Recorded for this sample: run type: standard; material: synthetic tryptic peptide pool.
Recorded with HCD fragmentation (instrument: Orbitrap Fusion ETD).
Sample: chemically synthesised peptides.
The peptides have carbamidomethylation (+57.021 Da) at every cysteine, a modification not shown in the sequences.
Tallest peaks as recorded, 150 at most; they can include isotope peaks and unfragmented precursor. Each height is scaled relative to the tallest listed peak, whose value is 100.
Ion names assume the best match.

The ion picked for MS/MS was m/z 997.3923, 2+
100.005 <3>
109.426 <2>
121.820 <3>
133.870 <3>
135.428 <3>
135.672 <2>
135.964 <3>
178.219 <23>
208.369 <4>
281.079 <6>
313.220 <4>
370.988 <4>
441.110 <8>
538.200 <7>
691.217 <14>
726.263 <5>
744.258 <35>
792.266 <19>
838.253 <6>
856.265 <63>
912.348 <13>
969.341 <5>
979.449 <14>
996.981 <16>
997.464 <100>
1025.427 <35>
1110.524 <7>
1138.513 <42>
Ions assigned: 281.08 (y2 +DM(ox)) | 441.11 (y3 +C) | 856.27 (y7) | 969.34 (y8 +L) | 744.26 (b7) | 912.35 (b9 +PA) | 1025.43 (b10 +L) | 1138.51 (b11 +L) | 792.27 (y7-CH4SO) | 838.25 (y7-H2O) | 1110.52 (a11) | 691.22 (int PCGTCD)
Top candidate: MDSHSGEPALLPCGTCDM(ox) 0.90
Chemical formula: C78H124N22O31S4 | Monoisotopic mass: 1992.7686 Da | Error: +0.7 ppm | Share of listed intensity explained: 56% | Bond coverage: 6 of 17 | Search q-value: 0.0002 | Observed mass: 1992.770 Da